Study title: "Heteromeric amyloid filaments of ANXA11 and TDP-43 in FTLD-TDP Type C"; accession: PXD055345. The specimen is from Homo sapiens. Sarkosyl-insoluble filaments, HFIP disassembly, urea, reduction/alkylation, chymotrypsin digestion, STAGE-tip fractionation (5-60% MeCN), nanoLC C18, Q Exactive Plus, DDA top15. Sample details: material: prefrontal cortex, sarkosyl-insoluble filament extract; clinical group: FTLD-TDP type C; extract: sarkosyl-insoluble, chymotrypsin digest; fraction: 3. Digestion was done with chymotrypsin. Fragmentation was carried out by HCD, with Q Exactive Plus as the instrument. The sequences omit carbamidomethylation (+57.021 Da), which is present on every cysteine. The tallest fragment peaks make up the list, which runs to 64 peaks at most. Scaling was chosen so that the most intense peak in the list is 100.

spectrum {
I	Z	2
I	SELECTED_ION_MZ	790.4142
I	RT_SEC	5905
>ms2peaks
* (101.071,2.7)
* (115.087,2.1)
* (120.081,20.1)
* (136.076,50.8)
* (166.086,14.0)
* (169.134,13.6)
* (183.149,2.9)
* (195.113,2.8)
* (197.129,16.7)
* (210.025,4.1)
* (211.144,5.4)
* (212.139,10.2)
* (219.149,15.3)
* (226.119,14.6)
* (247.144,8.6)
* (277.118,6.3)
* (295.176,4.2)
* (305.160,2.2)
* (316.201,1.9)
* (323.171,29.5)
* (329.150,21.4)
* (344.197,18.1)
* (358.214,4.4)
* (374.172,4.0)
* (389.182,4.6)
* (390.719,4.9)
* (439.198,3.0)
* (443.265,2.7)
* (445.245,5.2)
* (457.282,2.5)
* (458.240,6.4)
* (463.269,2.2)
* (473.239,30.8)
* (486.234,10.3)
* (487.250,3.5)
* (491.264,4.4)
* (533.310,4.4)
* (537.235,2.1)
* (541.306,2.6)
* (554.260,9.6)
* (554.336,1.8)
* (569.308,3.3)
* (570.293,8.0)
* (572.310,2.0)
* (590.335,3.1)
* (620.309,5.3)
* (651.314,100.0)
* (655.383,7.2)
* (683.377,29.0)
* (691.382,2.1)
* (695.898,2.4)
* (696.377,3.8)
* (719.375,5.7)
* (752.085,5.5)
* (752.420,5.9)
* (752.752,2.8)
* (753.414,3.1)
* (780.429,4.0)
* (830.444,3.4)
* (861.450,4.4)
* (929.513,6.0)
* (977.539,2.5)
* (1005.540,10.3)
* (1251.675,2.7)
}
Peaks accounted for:
m/z 166.086: y1 +F
m/z 329.150: y2 +Y
m/z 554.260: y4 +PQ
m/z 651.314: y5 +P
m/z 861.450: y7 +PL
m/z 247.144: b2 +FV
m/z 344.197: b3 +P
m/z 443.265: b4 +V
m/z 590.335: b5 +F
m/z 719.375: b6 +E
m/z 929.513: b8 +PL
m/z 1251.675: b11 +PPQ
m/z 439.198: y3-H2O
m/z 537.235: y4-NH3
m/z 219.149: a2
m/z 316.201: a3
m/z 691.382: a6
m/z 169.134: internal VP-CO
m/z 183.149: internal PL-CO
m/z 195.113: internal PP
m/z 197.129: internal VP
m/z 211.144: internal PL
m/z 226.119: internal PQ
m/z 277.118: internal FE
m/z 323.171: internal PPQ
m/z 374.172: internal FEP
m/z 389.182: internal PQY
m/z 473.239: internal PVFE
m/z 486.234: internal PPQY
m/z 533.310: internal PLPPQ
m/z 570.293: internal PVFEP
m/z 683.377: internal PVFEPL
m/z 696.377: internal PLPPQY
m/z 101.071: immonium Q
m/z 120.081: immonium F
m/z 136.076: immonium Y
ID: FVPVFEPLPPQYF, 99%
Mods: none
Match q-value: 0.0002
Observed mass: 1578.814 Da
Residues the ladder does not order: F1-V2, P7-L8, P10-Q11